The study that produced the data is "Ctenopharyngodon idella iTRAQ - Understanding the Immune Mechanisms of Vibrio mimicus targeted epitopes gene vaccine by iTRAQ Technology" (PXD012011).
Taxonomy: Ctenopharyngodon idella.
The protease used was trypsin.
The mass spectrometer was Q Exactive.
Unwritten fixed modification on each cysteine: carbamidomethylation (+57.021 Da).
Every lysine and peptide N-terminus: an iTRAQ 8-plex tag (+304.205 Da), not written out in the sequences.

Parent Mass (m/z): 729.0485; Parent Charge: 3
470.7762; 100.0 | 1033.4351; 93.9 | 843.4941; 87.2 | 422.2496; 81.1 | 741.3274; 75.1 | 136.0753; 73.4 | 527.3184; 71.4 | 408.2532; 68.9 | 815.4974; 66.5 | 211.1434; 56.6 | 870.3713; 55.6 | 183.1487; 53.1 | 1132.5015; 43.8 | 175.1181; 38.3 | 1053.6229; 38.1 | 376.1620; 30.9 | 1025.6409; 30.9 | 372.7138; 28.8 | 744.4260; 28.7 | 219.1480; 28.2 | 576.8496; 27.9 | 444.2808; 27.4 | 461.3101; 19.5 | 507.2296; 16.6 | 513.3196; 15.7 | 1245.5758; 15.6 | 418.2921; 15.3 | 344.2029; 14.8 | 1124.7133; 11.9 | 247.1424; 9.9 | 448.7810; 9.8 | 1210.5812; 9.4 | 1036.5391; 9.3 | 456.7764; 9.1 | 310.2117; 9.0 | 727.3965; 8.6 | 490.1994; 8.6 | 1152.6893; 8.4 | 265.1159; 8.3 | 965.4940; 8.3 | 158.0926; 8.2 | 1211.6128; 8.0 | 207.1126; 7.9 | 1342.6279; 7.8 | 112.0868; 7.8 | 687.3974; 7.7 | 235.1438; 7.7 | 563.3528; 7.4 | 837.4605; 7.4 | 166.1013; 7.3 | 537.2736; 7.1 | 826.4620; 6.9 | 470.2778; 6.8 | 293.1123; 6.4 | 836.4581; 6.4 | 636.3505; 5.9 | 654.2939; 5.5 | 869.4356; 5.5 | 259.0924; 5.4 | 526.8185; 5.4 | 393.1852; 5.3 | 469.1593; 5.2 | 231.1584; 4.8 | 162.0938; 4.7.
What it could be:
1. RPEGVPLVYESFNW[Dioxidation]R (strong)
PTMs: dioxidation on W14
Mass error: -1.5 ppm
Intensity explained: 78%
Protein: phosphoenolpyruvate carboxykinase (GTP) (A0A499PP01)
Neutral mass: 2184.124 Da
Order not shown by the fragments: P2-E3
Ion assignments: imm. R-17 at 112.0868, imm. Y at 136.0753, y1-17 at 158.0926, y1 at 175.1181, int. PL-28 at 183.1487, int. PL at 211.1434, b1^2+ at 231.1584, int. YE-28 at 265.1159, int. YE at 293.1123, int. VPL at 310.2117, b3^2+ at 344.2029, b4^2+ at 372.7138, y2-17 at 376.1620, y2 at 393.1852, b5^2+ at 422.2496, b1 at 461.3101, b6^2+ at 470.7762, y3-17 at 490.1994, y3 at 507.2296, b7^2+ at 527.3184, b8^2+ at 576.8496, y4 at 654.2939, b3 at 687.3974, b4-17 at 727.3965, y5 at 741.3274, b4 at 744.4260, a5 at 815.4974, b5-17 at 826.4620, b5 at 843.4941, y6 at 870.3713, y7 at 1033.4351, b7 at 1053.6229, y8 at 1132.5015, b8 at 1152.6893, y9 at 1245.5758, y10 at 1342.6279